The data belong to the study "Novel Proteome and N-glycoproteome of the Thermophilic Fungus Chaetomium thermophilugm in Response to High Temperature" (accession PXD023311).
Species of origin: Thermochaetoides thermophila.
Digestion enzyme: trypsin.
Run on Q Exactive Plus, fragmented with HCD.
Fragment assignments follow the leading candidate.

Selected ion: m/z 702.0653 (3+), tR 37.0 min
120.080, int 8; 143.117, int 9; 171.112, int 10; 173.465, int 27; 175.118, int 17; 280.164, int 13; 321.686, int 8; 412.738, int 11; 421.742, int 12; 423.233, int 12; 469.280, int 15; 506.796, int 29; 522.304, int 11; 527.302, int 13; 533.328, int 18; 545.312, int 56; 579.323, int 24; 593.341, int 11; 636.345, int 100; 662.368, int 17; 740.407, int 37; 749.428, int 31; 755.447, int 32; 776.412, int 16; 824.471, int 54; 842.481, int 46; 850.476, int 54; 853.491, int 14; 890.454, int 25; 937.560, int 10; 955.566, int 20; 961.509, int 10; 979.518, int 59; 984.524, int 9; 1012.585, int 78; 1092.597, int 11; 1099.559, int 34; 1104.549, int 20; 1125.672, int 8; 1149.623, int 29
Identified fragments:
y6: 636.345
b8: 1012.585
y9: 979.518
b3: 545.312
b6-H2O: 824.471
y8: 850.476
b6: 842.481
b5: 755.447
y7: 749.428
y11: 1149.623
y5: 579.323
b7: 955.566
y1: 175.118
b3-H2O: 527.302
y3: 423.233
y10: 1092.597
y4: 522.304
b7-H2O: 937.560
y9-H2O: 961.509
internal LG: 171.112
internal LG-CO: 143.117
imm F: 120.080
b9: 1125.672
Proposed peptide: [TMT6plex]-DVTPLSLGIETLGGVFTR
Probability: 0.99
Runners-up: none in contention
Precursor mass error: -1.8 ppm
Matched intensity: 69%
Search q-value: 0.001
Species: Chaetomium thermophilum
Peptide ends: one end was not made by the enzyme